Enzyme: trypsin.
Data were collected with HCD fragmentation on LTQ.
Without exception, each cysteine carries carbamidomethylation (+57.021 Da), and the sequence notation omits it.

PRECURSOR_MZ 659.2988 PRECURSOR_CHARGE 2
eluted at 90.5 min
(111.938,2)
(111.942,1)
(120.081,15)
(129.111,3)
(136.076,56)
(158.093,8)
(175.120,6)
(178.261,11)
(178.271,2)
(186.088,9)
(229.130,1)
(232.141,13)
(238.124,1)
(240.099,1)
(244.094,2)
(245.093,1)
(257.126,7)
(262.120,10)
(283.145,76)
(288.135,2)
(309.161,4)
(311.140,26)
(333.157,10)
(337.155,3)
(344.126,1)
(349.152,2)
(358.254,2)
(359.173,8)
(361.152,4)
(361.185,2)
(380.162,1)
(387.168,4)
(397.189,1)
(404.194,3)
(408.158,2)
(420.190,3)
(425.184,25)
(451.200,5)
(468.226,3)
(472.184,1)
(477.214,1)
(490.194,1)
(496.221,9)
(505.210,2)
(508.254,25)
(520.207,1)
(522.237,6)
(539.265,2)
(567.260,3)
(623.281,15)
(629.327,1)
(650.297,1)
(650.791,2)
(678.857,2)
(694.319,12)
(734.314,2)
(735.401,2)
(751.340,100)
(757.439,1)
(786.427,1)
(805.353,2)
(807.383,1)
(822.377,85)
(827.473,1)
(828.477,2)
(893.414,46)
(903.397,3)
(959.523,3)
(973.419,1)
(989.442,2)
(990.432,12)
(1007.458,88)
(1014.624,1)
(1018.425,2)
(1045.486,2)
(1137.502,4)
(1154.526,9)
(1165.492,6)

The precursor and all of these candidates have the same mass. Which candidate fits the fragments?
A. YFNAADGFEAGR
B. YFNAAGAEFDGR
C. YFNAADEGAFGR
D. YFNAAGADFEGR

Pick D, YFNAAGADFEGR. Matched b and y ions stand at 11 for A, 13 for B, 11 for C and 15 for D.

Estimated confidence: confident, 99%
Matched peaks: y1+ = 175.120; y2+ = 232.141; y3+ = 361.185; y4+ = 508.254; y5+ = 623.281; y6+ = 694.319; y7+ = 751.340; y8+ = 822.377; y9+ = 893.414; y10+ = 1007.458; y11+ = 1154.526; b2+ = 311.140; b3+ = 425.184; b4+ = 496.221; b5+ = 567.260; y1-NH3+ = 158.093; y7-NH3+ = 734.314; y8-NH3+ = 805.353; y10-H2O+ = 989.442; y10-NH3+ = 990.432; y11-NH3+ = 1137.502; b3-NH3+ = 408.158; a2+ = 283.145; a3+ = 397.189; a4+ = 468.226; a5+ = 539.265; precursor-H2O++ = 650.297; precursor-NH3++ = 650.791; int. NA = 186.088; int. GAD = 244.094; int. NAA = 257.126; int. FN = 262.120; int. FNA = 333.157; int. FNAA = 404.194; imm F = 120.081; imm Y = 136.076